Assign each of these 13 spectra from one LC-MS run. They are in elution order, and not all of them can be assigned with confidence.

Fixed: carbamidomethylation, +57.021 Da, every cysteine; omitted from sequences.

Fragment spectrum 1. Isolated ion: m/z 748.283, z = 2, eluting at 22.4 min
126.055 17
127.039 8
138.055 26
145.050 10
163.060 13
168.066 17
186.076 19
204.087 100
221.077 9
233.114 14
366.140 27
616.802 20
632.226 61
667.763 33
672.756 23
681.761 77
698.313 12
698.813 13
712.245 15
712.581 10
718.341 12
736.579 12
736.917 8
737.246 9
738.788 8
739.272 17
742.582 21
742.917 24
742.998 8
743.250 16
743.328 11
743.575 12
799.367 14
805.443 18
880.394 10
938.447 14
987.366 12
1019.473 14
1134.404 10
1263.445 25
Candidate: GSSQ[Deamidated]HTDSGEM[Oxidation]EVD, tentative
Annotation:
126.055 17 none
127.039 8 none
138.055 26 none
145.050 10 none
163.060 13 none
168.066 17 none
186.076 19 none
204.087 100 none
221.077 9 none
233.114 14 y2
366.140 27 none
616.802 20 none
632.226 61 b12++
667.763 33 none
672.756 23 b13-H2O++
681.761 77 b13++
698.313 12 none
698.813 13 none
712.245 15 none
712.581 10 none
718.341 12 none
736.579 12 none
736.917 8 none
737.246 9 none
738.788 8 none
739.272 17 prec-H2O++
742.582 21 none
742.917 24 none
742.998 8 none
743.250 16 none
743.328 11 none
743.575 12 none
799.367 14 none
805.443 18 none
880.394 10 none
938.447 14 none
987.366 12 b10
1019.473 14 none
1134.404 10 b11
1263.445 25 b12

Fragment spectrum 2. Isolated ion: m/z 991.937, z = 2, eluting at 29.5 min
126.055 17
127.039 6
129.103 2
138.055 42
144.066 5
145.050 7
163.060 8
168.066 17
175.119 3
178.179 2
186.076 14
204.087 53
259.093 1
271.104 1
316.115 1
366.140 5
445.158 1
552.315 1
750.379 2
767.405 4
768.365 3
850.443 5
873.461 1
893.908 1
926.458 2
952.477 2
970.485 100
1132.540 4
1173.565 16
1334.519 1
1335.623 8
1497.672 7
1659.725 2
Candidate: HGNIQVSCVECSNQ[Deamidated]HGR, doubtful; else HGNIQVSCVECSN[Deamidated]QHGR, doubtful
The site of the modification is ambiguous.
Annotation for the first candidate:
126.055 17 none
127.039 6 none
129.103 2 none
138.055 42 none
144.066 5 none
145.050 7 none
163.060 8 none
168.066 17 none
175.119 3 y1
178.179 2 none
186.076 14 none
204.087 53 none
259.093 1 none
271.104 1 none
316.115 1 none
366.140 5 none
445.158 1 none
552.315 1 none
750.379 2 none
767.405 4 none
768.365 3 none
850.443 5 none
873.461 1 none
893.908 1 none
926.458 2 none
952.477 2 none
970.485 100 none
1132.540 4 none
1173.565 16 none
1334.519 1 y11
1335.623 8 none
1497.672 7 none
1659.725 2 none

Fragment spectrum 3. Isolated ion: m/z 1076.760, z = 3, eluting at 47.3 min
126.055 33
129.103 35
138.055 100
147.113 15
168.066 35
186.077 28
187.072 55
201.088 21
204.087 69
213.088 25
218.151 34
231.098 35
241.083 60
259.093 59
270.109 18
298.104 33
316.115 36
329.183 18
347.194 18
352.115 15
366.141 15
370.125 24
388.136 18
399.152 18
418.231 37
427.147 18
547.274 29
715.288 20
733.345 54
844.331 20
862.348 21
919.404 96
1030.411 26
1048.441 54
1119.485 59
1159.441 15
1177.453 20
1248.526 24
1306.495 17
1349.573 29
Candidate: EGSSEKDEGEQ[Deamidated]EEEEGETEAEGEGEEAEAK, fairly confident
Taxon: Mus musculus
Annotation:
126.055 33 none
129.103 35 y1-H2O
138.055 100 none
147.113 15 y1
168.066 35 none
186.077 28 none
187.072 55 b2
201.088 21 internal EA
204.087 69 none
213.088 25 internal ET-H2O
218.151 34 y2
231.098 35 internal ET
241.083 60 internal EQ[Deamidated]-H2O
259.093 59 internal EQ[Deamidated]
270.109 18 none
298.104 33 internal EGE-H2O
316.115 36 internal EGE
329.183 18 y3-H2O
347.194 18 y3
352.115 15 none
366.141 15 none
370.125 24 internal EQ[Deamidated]E-H2O
388.136 18 internal EQ[Deamidated]E
399.152 18 none
418.231 37 y4
427.147 18 none
547.274 29 y5
715.288 20 b7-H2O
733.345 54 y7
844.331 20 b8-H2O
862.348 21 b8
919.404 96 y9
1030.411 26 none
1048.441 54 y10
1119.485 59 y11
1159.441 15 b11-H2O
1177.453 20 b11
1248.526 24 y12
1306.495 17 b12
1349.573 29 y13

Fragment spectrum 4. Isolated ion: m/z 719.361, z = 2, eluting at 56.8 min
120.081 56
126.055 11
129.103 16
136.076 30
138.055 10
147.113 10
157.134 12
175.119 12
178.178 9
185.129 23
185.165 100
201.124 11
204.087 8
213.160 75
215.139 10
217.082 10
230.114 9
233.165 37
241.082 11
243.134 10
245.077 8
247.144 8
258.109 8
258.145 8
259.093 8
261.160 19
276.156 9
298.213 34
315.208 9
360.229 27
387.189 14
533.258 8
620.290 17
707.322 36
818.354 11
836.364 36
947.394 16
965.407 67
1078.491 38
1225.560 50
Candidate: IVFLEESSQ[Deamidated]QEK, tentative; else IVFLEESSQQ[Deamidated]EK, tentative
The site of the modification is ambiguous.
Annotation for the first candidate:
120.081 56 imm. F
126.055 11 none
129.103 16 y1-H2O
136.076 30 none
138.055 10 none
147.113 10 y1
157.134 12 none
175.119 12 none
178.178 9 none
185.129 23 none
185.165 100 a2
201.124 11 none
204.087 8 none
213.160 75 b2
215.139 10 internal LE-CO
217.082 10 internal ES
230.114 9 internal Q[Deamidated]Q-CO
233.165 37 internal FL-CO
241.082 11 internal EE-H2O
243.134 10 internal LE
245.077 8 none
247.144 8 internal VF
258.109 8 internal Q[Deamidated]Q
258.145 8 y2-H2O
259.093 8 internal EE
261.160 19 internal FL
276.156 9 y2
298.213 34 none
315.208 9 none
360.229 27 b3
387.189 14 y3-NH3
533.258 8 y4
620.290 17 y5
707.322 36 y6
818.354 11 y7-H2O
836.364 36 y7
947.394 16 y8-H2O
965.407 67 y8
1078.491 38 y9
1225.560 50 y10

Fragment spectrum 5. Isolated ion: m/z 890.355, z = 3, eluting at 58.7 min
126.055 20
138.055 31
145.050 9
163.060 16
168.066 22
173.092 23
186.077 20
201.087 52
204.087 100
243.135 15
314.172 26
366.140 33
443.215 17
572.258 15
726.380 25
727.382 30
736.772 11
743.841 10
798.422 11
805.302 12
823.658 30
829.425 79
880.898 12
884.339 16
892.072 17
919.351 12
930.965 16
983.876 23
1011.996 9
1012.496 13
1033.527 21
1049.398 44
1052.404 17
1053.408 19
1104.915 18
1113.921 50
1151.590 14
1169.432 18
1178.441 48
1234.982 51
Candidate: AELEEMEEVHPSDEEEEET[Phospho]KAE, leaning; else AELEEMEEVHPS[Phospho]DEEEEETKAE, doubtful
The site of the modification is ambiguous.
Taxon: Mus musculus
Annotation for the first candidate:
126.055 20 none
138.055 31 none
145.050 9 none
163.060 16 none
168.066 22 none
173.092 23 a2
186.077 20 none
201.087 52 b2
204.087 100 none
243.135 15 internal EL
314.172 26 b3
366.140 33 none
443.215 17 b4
572.258 15 b5
726.380 25 none
727.382 30 none
736.772 11 y12++
743.841 10 none
798.422 11 none
805.302 12 y13++
823.658 30 y20+++
829.425 79 none
880.898 12 none
884.339 16 none
892.072 17 none
919.351 12 y15++
930.965 16 none
983.876 23 y16++
1011.996 9 none
1012.496 13 none
1033.527 21 none
1049.398 44 y17++
1052.404 17 none
1053.408 19 none
1104.915 18 y18-H2O++
1113.921 50 y18++
1151.590 14 none
1169.432 18 y19-H2O++
1178.441 48 y19++
1234.982 51 y20++

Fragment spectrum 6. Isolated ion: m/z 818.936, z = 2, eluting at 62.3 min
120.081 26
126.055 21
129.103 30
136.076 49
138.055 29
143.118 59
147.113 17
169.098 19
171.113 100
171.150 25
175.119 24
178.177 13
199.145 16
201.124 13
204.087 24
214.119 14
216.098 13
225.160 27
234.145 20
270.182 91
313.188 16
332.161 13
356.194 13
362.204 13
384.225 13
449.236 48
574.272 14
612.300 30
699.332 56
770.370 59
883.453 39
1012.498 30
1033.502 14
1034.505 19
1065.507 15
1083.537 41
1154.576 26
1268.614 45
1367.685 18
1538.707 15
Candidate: AVVVNAAQ[Deamidated]LASYSQSK, confident
Annotation:
120.081 26 none
126.055 21 none
129.103 30 y1-H2O
136.076 49 imm. Y
138.055 29 none
143.118 59 a2
147.113 17 y1
169.098 19 none
171.113 100 b2
171.150 25 internal VV-CO
175.119 24 none
178.177 13 none
199.145 16 internal VV
201.124 13 none
204.087 24 none
214.119 14 internal VN
216.098 13 internal SQ
225.160 27 none
234.145 20 y2
270.182 91 b3
313.188 16 internal VVN
332.161 13 none
356.194 13 internal VNAA
362.204 13 y3
384.225 13 internal VVNA
449.236 48 y4
574.272 14 none
612.300 30 y5
699.332 56 y6
770.370 59 y7
883.453 39 y8
1012.498 30 y9
1033.502 14 none
1034.505 19 none
1065.507 15 none
1083.537 41 y10
1154.576 26 y11
1268.614 45 y12
1367.685 18 y13
1538.707 15 none

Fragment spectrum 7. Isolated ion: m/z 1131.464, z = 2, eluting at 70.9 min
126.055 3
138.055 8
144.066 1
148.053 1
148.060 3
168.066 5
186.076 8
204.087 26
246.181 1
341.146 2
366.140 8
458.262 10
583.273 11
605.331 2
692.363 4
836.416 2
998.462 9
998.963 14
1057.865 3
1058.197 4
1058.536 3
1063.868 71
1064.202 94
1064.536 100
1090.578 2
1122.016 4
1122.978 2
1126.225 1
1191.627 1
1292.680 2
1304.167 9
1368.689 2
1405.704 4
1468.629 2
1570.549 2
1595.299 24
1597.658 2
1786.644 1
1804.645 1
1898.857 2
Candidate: DQ[Deamidated]AGEYECSAEN[Deamidated]DVSFPDVK, leaning
Annotation:
126.055 3 none
138.055 8 none
144.066 1 none
148.053 1 none
148.060 3 none
168.066 5 none
186.076 8 none
204.087 26 none
246.181 1 y2
341.146 2 none
366.140 8 none
458.262 10 y4
583.273 11 none
605.331 2 y5
692.363 4 y6
836.416 2 none
998.462 9 none
998.963 14 none
1057.865 3 none
1058.197 4 none
1058.536 3 none
1063.868 71 none
1064.202 94 none
1064.536 100 none
1090.578 2 none
1122.016 4 none
1122.978 2 none
1126.225 1 none
1191.627 1 none
1292.680 2 none
1304.167 9 none
1368.689 2 none
1405.704 4 none
1468.629 2 y13
1570.549 2 b14
1595.299 24 none
1597.658 2 y14
1786.644 1 b16-H2O
1804.645 1 b16
1898.857 2 none

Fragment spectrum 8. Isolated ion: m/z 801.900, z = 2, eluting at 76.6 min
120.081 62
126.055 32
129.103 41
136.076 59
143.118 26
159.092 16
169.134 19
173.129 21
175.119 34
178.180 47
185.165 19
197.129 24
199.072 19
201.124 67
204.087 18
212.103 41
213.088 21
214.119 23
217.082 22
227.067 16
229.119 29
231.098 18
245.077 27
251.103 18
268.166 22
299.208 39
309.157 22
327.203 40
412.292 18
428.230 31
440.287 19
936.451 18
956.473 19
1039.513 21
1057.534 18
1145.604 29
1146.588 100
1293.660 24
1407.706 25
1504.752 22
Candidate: GVGIISEGNETVEDIA, fairly confident
Annotation:
120.081 62 none
126.055 32 none
129.103 41 a2
136.076 59 none
143.118 26 none
159.092 16 none
169.134 19 none
173.129 21 none
175.119 34 none
178.180 47 none
185.165 19 none
197.129 24 none
199.072 19 none
201.124 67 none
204.087 18 none
212.103 41 none
213.088 21 none
214.119 23 b3
217.082 22 none
227.067 16 none
229.119 29 none
231.098 18 none
245.077 27 none
251.103 18 none
268.166 22 none
299.208 39 a4
309.157 22 none
327.203 40 b4
412.292 18 a5
428.230 31 none
440.287 19 b5
936.451 18 none
956.473 19 b10
1039.513 21 b11-H2O
1057.534 18 none
1145.604 29 none
1146.588 100 none
1293.660 24 none
1407.706 25 none
1504.752 22 none

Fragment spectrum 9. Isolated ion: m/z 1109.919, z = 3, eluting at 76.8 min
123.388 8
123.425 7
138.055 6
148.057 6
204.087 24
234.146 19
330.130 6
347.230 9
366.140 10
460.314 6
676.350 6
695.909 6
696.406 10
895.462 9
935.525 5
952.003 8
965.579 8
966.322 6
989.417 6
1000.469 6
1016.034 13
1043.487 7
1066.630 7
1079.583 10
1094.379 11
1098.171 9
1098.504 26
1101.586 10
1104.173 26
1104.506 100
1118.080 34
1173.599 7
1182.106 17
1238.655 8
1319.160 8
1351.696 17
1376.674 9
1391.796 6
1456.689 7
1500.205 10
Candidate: GVNIGGAGSYIYEKPQ[Deamidated]TEAPQ[Deamidated]VTGPIEVPVVR, doubtful; else GVN[Deamidated]IGGAGSYIYEKPQTEAPQVTGPIEVPVVR selected as M+1, doubtful; else GVNIGGAGSYIYEKPQ[Deamidated]TEAPQVTGPIEVPVVR selected as M+1, doubtful
Annotation for the first candidate:
123.388 8 none
123.425 7 none
138.055 6 none
148.057 6 none
204.087 24 none
234.146 19 none
330.130 6 none
347.230 9 none
366.140 10 none
460.314 6 none
676.350 6 none
695.909 6 none
696.406 10 y13++
895.462 9 none
935.525 5 none
952.003 8 none
965.579 8 y9
966.322 6 none
989.417 6 none
1000.469 6 none
1016.034 13 none
1043.487 7 none
1066.630 7 y10
1079.583 10 y20-H2O++
1094.379 11 none
1098.171 9 none
1098.504 26 none
1101.586 10 none
1104.173 26 none
1104.506 100 none
1118.080 34 none
1173.599 7 none
1182.106 17 none
1238.655 8 none
1319.160 8 none
1351.696 17 y24++
1376.674 9 none
1391.796 6 y13
1456.689 7 none
1500.205 10 none

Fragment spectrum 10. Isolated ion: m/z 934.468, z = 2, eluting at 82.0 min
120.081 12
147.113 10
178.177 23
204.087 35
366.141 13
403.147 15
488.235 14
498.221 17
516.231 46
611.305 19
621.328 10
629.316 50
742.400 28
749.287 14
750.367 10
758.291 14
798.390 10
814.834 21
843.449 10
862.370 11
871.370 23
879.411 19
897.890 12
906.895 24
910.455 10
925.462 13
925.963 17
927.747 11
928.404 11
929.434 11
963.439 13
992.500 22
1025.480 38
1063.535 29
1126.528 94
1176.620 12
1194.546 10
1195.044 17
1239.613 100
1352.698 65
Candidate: EASDIILTDDN[Deamidated]FSSIVK, leaning
Annotation:
120.081 12 imm. F
147.113 10 y1
178.177 23 none
204.087 35 none
366.141 13 none
403.147 15 b4
488.235 14 a5
498.221 17 b5-H2O
516.231 46 b5
611.305 19 b6-H2O
621.328 10 none
629.316 50 b6
742.400 28 b7
749.287 14 none
750.367 10 none
758.291 14 none
798.390 10 none
814.834 21 none
843.449 10 b8
862.370 11 none
871.370 23 none
879.411 19 none
897.890 12 none
906.895 24 none
910.455 10 y8
925.462 13 prec-H2O++
925.963 17 prec-H2O++ iso1
927.747 11 none
928.404 11 none
929.434 11 none
963.439 13 none
992.500 22 none
1025.480 38 y9
1063.535 29 none
1126.528 94 y10
1176.620 12 none
1194.546 10 none
1195.044 17 none
1239.613 100 y11
1352.698 65 y12

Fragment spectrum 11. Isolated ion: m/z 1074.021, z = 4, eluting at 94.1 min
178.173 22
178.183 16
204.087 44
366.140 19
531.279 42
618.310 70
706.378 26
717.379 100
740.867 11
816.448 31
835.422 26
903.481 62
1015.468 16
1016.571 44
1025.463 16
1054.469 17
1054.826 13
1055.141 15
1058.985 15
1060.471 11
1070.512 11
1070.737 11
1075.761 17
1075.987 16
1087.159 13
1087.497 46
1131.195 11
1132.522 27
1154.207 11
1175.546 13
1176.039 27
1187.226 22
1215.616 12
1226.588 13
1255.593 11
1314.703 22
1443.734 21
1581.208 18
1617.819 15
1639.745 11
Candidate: TQ[Deamidated]EPAEPQKDELLGFTDQSFSPEDAESLSVLSVVSPDTAK, doubtful; else TQEPAEPQ[Deamidated]KDELLGFTDQSFSPEDAESLSVLSVVSPDTAK, doubtful
The site of the modification is ambiguous.
Annotation for the first candidate:
178.173 22 none
178.183 16 none
204.087 44 none
366.140 19 none
531.279 42 y5
618.310 70 y6
706.378 26 none
717.379 100 y7
740.867 11 b13++
816.448 31 y8
835.422 26 none
903.481 62 y9
1015.468 16 none
1016.571 44 y10
1025.463 16 none
1054.469 17 none
1054.826 13 none
1055.141 15 none
1058.985 15 none
1060.471 11 none
1070.512 11 none
1070.737 11 none
1075.761 17 none
1075.987 16 none
1087.159 13 none
1087.497 46 none
1131.195 11 none
1132.522 27 none
1154.207 11 none
1175.546 13 b21++
1176.039 27 b21++ iso1
1187.226 22 none
1215.616 12 none
1226.588 13 none
1255.593 11 none
1314.703 22 none
1443.734 21 none
1581.208 18 b29-NH3++
1617.819 15 none
1639.745 11 none

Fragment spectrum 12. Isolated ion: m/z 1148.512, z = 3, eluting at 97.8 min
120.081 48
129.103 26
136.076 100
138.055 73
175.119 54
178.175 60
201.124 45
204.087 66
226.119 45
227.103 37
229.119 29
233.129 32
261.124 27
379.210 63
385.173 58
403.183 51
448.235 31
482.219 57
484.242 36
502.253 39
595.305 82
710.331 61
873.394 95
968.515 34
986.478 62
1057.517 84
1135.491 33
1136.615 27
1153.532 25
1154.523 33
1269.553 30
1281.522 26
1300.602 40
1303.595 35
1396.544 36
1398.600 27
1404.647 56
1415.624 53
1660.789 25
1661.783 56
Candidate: KADYQAVDDEIEANIEEIDAN[Deamidated]EEDIDDGFR selected as M+1, tentative
Annotation:
120.081 48 imm. F
129.103 26 none
136.076 100 imm. Y
138.055 73 none
175.119 54 y1
178.175 60 none
201.124 45 none
204.087 66 none
226.119 45 none
227.103 37 none
229.119 29 none
233.129 32 none
261.124 27 none
379.210 63 y3
385.173 58 none
403.183 51 none
448.235 31 none
482.219 57 none
484.242 36 none
502.253 39 none
595.305 82 none
710.331 61 none
873.394 95 none
968.515 34 none
986.478 62 none
1057.517 84 none
1135.491 33 b10
1136.615 27 none
1153.532 25 none
1154.523 33 y20++
1269.553 30 none
1281.522 26 y11
1300.602 40 none
1303.595 35 none
1396.544 36 y12
1398.600 27 none
1404.647 56 none
1415.624 53 none
1660.789 25 none
1661.783 56 none

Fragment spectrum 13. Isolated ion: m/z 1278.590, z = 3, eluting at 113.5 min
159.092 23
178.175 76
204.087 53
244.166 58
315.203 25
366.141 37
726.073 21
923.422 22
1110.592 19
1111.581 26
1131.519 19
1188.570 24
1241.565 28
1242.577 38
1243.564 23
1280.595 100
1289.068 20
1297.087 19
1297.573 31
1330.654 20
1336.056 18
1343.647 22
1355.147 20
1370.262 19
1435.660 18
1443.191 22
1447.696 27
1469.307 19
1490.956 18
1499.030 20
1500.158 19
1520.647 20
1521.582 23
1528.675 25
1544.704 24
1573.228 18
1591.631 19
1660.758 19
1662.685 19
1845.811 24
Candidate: no peptide assigned

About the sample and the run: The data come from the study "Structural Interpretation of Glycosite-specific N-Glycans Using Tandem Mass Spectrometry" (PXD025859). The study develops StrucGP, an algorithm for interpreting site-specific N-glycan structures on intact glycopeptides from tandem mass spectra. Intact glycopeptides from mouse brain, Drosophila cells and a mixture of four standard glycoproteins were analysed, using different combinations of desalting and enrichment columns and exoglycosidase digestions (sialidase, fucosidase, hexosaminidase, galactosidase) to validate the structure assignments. Proteins reduced (DTT), alkylated (iodoacetamide), trypsin digested twice, desalted on C18/HLB; intact glycopeptides enriched by Oasis MAX and/or ZIC-HILIC in different orders; some treated with exoglycosidases; LC-MS/MS on Orbitrap Fusion Lumos with stepped collision energy. For digestion, trypsin was used. Acquisition: HCD on Orbitrap Fusion Lumos.